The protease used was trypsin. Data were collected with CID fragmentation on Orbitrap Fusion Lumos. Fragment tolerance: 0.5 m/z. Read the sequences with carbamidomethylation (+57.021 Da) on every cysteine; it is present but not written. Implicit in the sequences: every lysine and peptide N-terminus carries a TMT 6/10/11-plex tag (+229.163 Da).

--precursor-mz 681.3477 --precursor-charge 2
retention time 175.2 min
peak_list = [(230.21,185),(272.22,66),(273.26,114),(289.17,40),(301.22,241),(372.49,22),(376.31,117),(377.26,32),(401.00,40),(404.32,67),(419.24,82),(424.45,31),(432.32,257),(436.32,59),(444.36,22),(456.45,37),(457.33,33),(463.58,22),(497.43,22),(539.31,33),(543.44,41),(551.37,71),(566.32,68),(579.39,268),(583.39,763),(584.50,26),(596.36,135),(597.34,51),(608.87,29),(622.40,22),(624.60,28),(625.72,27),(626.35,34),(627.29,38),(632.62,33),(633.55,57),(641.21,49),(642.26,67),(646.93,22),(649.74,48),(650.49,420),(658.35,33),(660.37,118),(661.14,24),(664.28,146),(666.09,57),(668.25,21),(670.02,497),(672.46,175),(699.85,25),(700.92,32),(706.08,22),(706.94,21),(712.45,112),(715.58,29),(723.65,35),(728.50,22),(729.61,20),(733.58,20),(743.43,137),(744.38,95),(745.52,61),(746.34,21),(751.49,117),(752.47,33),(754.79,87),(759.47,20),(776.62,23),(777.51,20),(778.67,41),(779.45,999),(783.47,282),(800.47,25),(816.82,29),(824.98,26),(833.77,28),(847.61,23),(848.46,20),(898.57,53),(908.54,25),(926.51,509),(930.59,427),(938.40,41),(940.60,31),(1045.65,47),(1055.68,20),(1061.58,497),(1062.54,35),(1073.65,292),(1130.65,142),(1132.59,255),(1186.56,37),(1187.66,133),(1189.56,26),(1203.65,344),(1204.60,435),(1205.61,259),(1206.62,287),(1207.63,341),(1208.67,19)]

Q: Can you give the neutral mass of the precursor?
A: Neutral mass = 2 × (m/z − 1.00728) = 1360.681 Da.

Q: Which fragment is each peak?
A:
y3	289.17
y4	436.32
y5	583.39
y6	712.45
y7	783.47
y8	930.59
y9	1061.58
b1	301.22
b2	432.32
b3	579.39
b4	650.49
b5	779.45
b6	926.51
b7	1073.65
b8	1130.65
b9	1187.66
y3-NH3	272.22
y4-NH3	419.24
y5-NH3	566.32
b6-H2O	908.54
b7-H2O	1055.68
a1	273.26
a2	404.32
a3	551.37
a4	622.40
a5	751.49
a6	898.57
a7	1045.65
precursor-H2O 2+	672.46
y5 isotope	584.50
y9 isotope	1062.54

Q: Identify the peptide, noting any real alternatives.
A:
  AMFAEFFGGR, probability 99%

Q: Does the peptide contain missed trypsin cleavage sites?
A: Missed cleavages: none.

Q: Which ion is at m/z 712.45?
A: Peak at m/z 712.45, assigned y6: the last 6 residues (EFFGGR), charge 1+.

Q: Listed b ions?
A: b1, b2, b3, b4, b5, b6, b7, b8 and b9.

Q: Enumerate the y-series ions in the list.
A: y3, y4, y5, y6, y7, y8 and y9.